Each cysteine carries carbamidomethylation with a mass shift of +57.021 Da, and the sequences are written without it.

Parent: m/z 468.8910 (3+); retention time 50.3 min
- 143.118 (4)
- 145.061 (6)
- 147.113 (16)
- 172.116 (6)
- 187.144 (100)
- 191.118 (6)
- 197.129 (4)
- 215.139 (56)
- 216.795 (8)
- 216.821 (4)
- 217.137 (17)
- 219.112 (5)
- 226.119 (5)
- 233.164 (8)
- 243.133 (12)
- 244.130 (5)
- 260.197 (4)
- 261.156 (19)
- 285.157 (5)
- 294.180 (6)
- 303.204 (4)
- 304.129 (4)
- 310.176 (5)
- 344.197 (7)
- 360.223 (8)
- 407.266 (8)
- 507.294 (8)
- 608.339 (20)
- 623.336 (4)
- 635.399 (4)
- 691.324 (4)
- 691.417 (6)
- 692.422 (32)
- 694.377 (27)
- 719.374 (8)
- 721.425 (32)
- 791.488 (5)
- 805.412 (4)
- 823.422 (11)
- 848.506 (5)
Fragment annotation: -
ID: HLNTEDMEIFR (0.60)

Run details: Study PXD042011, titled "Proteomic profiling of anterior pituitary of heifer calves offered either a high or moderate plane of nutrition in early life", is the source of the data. Origin (species): Bos taurus. enzyme=trypsin. Instrument = Q Exactive HF; fragmentation = HCD.